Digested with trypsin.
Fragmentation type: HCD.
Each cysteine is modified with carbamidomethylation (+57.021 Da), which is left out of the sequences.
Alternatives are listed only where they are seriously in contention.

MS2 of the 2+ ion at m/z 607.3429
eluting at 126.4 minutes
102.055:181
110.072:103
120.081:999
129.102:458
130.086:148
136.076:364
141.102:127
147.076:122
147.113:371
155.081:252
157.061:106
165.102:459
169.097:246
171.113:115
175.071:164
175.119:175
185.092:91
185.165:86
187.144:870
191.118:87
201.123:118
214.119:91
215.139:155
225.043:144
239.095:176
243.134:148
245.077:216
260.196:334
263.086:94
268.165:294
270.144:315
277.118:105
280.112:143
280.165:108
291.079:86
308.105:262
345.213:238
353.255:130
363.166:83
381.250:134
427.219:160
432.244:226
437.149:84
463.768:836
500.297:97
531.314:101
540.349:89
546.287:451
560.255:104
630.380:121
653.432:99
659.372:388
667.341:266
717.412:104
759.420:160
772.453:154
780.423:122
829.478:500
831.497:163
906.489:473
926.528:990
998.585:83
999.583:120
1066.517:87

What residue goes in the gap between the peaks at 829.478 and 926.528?
The step is 97.050; proline (P) has residue mass 97.053 and matches it.

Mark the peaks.
147.113 is y(1) +K, 260.196 is y(2) +I, 546.287 is y(5) +GND, 659.372 is y(6) +I, 772.453 is y(7) +L, 829.478 is y(8) +G, 926.528 is y(9) +P, 463.768 is y(9)++, 175.071 is b(2) +SS, 129.102 is y(1)-H2O, 130.086 is y(1)-NH3, 157.061 is b(2)-H2O, 270.144 is b(3)-H2O, 147.076 is a(2), 268.165 is internal-LPG, 381.250 is internal-LPGL

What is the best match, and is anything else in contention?
SSLPGLIGNDIK (confident)

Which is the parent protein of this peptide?
Ribosome-releasing factor 2, mitochondrial (GFM2, Q969S9), residues 46 to 57.